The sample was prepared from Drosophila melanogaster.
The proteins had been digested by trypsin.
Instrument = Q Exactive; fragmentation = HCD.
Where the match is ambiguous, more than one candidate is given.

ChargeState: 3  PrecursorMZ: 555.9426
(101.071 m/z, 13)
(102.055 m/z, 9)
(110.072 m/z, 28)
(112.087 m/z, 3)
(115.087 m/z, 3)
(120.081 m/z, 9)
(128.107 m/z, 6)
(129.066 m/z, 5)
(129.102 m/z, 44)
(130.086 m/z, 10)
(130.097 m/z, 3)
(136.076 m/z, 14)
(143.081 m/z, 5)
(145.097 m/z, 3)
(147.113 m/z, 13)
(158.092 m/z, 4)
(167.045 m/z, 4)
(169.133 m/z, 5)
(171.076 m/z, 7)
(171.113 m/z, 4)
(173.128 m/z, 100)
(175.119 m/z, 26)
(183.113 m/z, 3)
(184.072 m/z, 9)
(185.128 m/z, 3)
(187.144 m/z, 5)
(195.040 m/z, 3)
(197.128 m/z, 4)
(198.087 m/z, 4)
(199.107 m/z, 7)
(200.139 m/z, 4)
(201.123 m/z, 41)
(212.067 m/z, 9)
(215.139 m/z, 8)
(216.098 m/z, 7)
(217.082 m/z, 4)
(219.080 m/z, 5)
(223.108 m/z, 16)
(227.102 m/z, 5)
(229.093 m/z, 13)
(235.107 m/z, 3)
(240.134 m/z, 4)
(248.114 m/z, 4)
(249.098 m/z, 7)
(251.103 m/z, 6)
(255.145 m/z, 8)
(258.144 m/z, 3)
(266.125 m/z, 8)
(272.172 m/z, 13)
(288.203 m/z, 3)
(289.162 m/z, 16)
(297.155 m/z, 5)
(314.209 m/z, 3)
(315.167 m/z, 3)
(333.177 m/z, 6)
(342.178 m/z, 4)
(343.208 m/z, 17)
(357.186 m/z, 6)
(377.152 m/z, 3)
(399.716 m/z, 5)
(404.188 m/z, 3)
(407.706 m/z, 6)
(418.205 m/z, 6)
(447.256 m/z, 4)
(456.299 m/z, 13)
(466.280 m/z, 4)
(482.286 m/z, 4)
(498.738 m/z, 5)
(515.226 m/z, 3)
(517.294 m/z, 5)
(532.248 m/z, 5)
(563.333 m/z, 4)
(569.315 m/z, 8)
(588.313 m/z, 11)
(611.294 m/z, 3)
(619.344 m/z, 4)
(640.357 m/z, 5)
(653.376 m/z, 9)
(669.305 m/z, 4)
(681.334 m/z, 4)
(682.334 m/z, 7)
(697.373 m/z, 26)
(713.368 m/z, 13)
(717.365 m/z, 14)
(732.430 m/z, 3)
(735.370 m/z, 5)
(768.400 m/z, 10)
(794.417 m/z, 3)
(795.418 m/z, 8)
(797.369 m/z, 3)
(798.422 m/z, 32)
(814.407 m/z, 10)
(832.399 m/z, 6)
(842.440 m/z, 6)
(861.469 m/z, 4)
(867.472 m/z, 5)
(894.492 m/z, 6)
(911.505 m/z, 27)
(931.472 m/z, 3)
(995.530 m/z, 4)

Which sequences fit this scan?
NNIQHQVDGGM[+15.9949]IAPR (0.99)

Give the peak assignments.
101.071	Q immonium
110.072	H immonium
112.087	R-NH3 immonium
158.092	y1-NH3
175.119	y1
212.067	b2-NH3
229.093	b2
255.145	y2-NH3
272.172	y2
342.178	b3
343.208	y3
532.248	b10++
653.376	y7-CH4SO
717.365	y7
768.400	y8-CH4SO
832.399	y8
867.472	y9-CH4SO
931.472	y9
995.530	y10-CH4SO

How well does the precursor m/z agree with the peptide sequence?
The deviation from the calculated m/z of 555.9424 is +0.4 ppm.

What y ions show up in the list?
y1, y2, y3, y7, y8 and y9.

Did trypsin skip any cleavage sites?
Missed sites: 0.

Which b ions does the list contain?
b2, b3 and b10.